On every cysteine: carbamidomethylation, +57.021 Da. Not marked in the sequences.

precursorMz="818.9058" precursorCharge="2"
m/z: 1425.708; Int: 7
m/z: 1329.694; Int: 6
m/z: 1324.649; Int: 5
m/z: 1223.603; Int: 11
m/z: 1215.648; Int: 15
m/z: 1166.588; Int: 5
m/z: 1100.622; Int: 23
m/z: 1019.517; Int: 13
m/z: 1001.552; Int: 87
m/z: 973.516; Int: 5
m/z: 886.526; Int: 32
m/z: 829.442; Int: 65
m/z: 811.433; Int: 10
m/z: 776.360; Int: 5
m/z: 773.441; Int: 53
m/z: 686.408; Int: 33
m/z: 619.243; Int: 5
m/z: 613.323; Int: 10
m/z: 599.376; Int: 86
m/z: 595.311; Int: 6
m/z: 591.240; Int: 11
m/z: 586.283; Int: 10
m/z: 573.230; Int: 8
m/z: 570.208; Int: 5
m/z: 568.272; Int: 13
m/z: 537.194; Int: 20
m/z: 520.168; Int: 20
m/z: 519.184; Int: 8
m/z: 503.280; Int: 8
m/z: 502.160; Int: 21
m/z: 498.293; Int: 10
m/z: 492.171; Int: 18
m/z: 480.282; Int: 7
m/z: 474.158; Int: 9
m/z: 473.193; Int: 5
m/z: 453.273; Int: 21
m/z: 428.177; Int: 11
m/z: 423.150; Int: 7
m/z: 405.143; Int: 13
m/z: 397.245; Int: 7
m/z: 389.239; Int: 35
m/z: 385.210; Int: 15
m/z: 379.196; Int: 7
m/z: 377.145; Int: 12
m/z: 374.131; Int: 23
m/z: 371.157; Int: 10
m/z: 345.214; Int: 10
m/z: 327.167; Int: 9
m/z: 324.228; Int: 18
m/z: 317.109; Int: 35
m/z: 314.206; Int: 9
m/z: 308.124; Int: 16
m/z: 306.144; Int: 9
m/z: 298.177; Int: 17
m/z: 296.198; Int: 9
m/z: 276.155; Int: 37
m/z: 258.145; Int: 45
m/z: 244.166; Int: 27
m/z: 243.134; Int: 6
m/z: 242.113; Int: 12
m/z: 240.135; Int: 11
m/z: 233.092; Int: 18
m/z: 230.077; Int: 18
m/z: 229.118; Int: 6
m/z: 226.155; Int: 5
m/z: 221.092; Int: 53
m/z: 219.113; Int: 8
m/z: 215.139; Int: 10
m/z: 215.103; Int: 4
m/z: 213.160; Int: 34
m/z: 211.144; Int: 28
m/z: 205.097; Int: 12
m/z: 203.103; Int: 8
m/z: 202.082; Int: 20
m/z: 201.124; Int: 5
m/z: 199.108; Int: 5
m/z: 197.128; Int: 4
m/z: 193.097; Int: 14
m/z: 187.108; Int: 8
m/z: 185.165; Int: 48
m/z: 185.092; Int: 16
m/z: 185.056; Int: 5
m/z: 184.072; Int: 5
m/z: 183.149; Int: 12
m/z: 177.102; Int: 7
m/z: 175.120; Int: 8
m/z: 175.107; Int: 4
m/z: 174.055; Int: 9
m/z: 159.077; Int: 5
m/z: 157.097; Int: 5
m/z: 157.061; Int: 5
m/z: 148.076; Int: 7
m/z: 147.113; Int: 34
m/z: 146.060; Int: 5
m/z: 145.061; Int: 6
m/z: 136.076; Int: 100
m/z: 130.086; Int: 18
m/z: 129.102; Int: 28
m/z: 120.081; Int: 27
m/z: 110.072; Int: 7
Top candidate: YGSNDVDLSSPLIEK
Match confidence: 0.99
Modifications: none | Calculated monoisotopic mass: 1635.7992 Da | Matched intensity: 62% | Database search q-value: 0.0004 | Protein: Alkylated DNA repair protein alkB homolog 8 (LOC118263392, A0A9R0F4A7) | Position in protein: 170-184 | Taxon: Spodoptera frugiperda | Neutral mass: 1635.797 Da | Order taken from the database: Y1-G2, P11-L12
Labelled peaks: 147.11 y1 | 276.16 y2 | 389.24 y3 | 599.38 y5 | 686.41 y6 | 773.44 y7 | 886.53 y8 | 1001.55 y9 | 1100.62 y10 | 1215.65 y11 | 1329.69 y12 | 221.09 b2 | 308.12 b3 | 537.19 b5 | 129.10 y1-H2O | 130.09 y1-NH3 | 258.15 y2-H2O | 405.14 b4-NH3 | 519.18 b5-H2O | 520.17 b5-NH3 | 193.10 a2 | 145.06 internal-GS | 157.10 internal-SP-CO | 183.15 internal-PL-CO | 184.07 internal-SN-H2O | 185.09 internal-SP | 187.11 internal-DV-CO | 201.12 internal-LS | 202.08 internal-SN | 211.14 internal-PL | 215.10 internal-DV | 215.14 internal-IE-CO | 229.12 internal-DL | 230.08 internal-ND | 243.13 internal-IE | 298.18 internal-SPL | 317.11 internal-SND | 324.23 internal-PLI | 374.13 internal-GSND | 385.21 internal-LSSP | 453.27 internal-PLIE | 136.08 Y immonium

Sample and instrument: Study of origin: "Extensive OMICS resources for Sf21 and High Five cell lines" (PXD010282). Species listed for the study: Spodoptera frugiperda and Trichoplusia ni. Experimental condition: strain: Sf21; material: cells; extract: tryptic peptides, high pH reversed-phase prefractionated; method: MaxQuant Andromeda peak list, HCD FTMS. The proteins had been digested by trypsin. Processing: isotope clusters collapsed and converted to charge 1; other peaks left as measured.